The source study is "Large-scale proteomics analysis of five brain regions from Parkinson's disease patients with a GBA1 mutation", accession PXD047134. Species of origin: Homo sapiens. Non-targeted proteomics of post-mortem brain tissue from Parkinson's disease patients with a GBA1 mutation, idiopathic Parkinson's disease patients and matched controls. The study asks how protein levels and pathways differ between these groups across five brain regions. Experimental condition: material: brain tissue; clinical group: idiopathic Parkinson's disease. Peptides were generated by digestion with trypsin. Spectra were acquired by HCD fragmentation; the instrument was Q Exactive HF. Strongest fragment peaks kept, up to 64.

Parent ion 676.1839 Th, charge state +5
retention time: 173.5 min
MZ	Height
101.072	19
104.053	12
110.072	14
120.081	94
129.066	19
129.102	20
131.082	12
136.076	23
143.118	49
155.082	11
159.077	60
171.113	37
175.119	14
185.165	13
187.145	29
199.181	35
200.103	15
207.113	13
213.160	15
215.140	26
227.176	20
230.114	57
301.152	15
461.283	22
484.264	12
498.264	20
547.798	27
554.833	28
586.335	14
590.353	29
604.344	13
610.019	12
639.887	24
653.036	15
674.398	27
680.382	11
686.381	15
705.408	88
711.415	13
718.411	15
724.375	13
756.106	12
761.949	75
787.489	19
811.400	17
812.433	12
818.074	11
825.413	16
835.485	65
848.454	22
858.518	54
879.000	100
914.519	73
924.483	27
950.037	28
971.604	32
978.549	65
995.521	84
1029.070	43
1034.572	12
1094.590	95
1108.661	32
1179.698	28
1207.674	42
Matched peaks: 879.000 (y16(2+)), 1094.590 (b10), 120.081 (Imm-F), 705.408 (y13(2+)), 995.521 (b9), 761.949 (y14(2+)), 914.519 (y17(2+)), 978.549 (y19(2+)), 835.485 (y15(2+)), 159.077 (int. TG), 230.114 (int. TGA), 858.518 (y8), 143.118 (a2), 1029.070 (y20(2+)), 1207.674 (b11), 171.113 (b2), 199.181 (int. LL-CO), 1108.661 (y10), 971.604 (y9), 187.145 (int. LT-CO), 590.353 (y11(2+)), 950.037 (y18(2+)), 554.833 (y10(2+)), 1179.698 (y11), 547.798 (b10(2+)), 674.398 (y6), 215.140 (int. LT), 639.887 (y12(2+)), 136.076 (Imm-Y), 848.454 (b8), 461.283 (y4), 227.176 (int. LL), 498.264 (b9(2+)), 101.072 (int. GA-CO), 129.066 (int. GA), 213.160 (int. VL), 686.381 (y20(3+)), 301.152 (int. NVS), 200.103 (int. GAA), 110.072 (Imm-H), 175.119 (y1), 586.335 (y16(3+)), 604.344 (b11(2+)), 185.165 (int. VL-CO), 131.082 (int. TG-CO), 104.053 (Imm-M), 610.019 (y17(3+))
Peptide candidates:
1. AVLSKEYGFVLLTGAASFIMVAHLAINVSKAR [secure]
Modifications: none
Elemental formula: C156H254N40O41S
Precursor error: +2.7 ppm
Explained intensity: 87%
Organism: Homo sapiens
Residues whose order the peaks leave open: A1-V2, L3-G8, A25-I26, N27-V28, S29-A31